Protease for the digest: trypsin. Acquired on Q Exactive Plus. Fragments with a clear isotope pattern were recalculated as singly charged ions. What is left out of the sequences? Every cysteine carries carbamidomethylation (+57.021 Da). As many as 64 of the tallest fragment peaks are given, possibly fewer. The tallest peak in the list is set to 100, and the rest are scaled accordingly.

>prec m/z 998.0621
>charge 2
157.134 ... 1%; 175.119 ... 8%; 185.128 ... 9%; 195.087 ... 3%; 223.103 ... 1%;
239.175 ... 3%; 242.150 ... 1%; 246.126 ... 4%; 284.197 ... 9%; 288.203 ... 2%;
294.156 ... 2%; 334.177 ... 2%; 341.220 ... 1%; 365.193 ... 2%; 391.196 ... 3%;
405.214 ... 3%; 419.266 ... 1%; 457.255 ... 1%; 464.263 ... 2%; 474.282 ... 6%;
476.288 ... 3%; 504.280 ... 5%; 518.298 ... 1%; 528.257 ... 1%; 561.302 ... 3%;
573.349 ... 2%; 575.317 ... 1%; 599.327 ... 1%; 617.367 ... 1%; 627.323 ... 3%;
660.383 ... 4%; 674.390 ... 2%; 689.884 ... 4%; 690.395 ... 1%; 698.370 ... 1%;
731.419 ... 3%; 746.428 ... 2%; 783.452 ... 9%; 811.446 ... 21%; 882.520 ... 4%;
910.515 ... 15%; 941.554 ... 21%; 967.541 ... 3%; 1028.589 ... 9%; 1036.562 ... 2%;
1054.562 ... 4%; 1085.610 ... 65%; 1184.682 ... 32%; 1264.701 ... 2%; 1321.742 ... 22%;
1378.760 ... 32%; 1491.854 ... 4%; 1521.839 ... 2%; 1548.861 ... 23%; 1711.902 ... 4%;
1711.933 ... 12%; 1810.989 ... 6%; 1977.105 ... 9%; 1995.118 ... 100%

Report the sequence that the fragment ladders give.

A precursor at m/z 998.0621 with charge 2+ means a neutral mass of 1994.110 Da.

Beginning at water plus a proton (19.018), read the y ions from the C-terminus:
y1 175.119: +156.101 = R
y2 288.203: +113.084 = L/I
y3 474.282: +186.079 = W
y4 573.349: +99.067 = V
y5 660.383: +87.034 = S
y6 731.419: +71.036 = A
y8 941.554: +210.135 = a gap that may be L/I + P (this step gives no order)
y9 1028.589: +87.035 = S
y10 1085.610: +57.021 = G
y11 1184.682: +99.072 = V
y12 1321.742: +137.060 = H
y13 1378.760: +57.018 = G
y14 1491.854: +113.094 = L/I
y15 1548.861: +57.007 = G
y16 1711.933: +163.072 = Y
y17 1810.989: +99.056 = V
Gap between the last y ion and the whole peptide (MH+): 184.13 = a gap that may be A + L/I (this step gives no order)

The b ladder begins at 1.007 (a proton) and is read from the N-terminus:
b2 185.128: +184.121 = a gap that may be A + L/I (this step gives no order)
b3 284.197: +99.069 = V
b5 504.280: +220.083 = a gap that may be G + Y (this step gives no order)
b6 617.367: +113.087 = L/I
b7 674.390: +57.023 = G
b8 811.446: +137.056 = H
b9 910.515: +99.069 = V
b10 967.541: +57.026 = G
b11 1054.562: +87.021 = S
b13 1264.701: +210.139 = a gap that may be L/I + P (this step gives no order)
b ion 1521.839: +257.138 = a gap that may be E + K, or R + T (this step gives no order)
What remains between the final b ion and the whole peptide (MH+, less water)? 455.27 = an unresolved gap

So far the sequence reads (184.121 Da)VYGLGHVGS(210.139 Da)ASVWLR, with masses in place of the unread parts. L = Leu or Ile.

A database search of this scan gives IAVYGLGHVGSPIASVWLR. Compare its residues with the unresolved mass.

IA accounts for the 184.121 gap (calc. 184.121).
PI accounts for the 210.139 gap (calc. 210.137).
Total: 1994.110 Da calculated, 1994.110 Da from the precursor.

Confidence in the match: 99%
Marked peaks:
175.119 → y1
288.203 → y2
474.282 → y3
573.349 → y4
660.383 → y5
731.419 → y6
941.554 → y8
1028.589 → y9
1085.610 → y10
1184.682 → y11
1321.742 → y12
1378.760 → y13
689.884 → y13++
1491.854 → y14
746.428 → y14++
1548.861 → y15
1711.933 → y16
1810.989 → y17
185.128 → b2
284.197 → b3
504.280 → b5
617.367 → b6
674.390 → b7
811.446 → b8
910.515 → b9
967.541 → b10
1054.562 → b11
1264.701 → b13
1521.839 → b16
457.255 → y3-NH3
1036.562 → b11-H2O
157.134 → a2
476.288 → a5
783.452 → a8
882.520 → a9
1995.118 → precursor
195.087 → int GH
294.156 → int GHV
334.177 → int AVY
365.193 → int GLGH
391.196 → int AVYG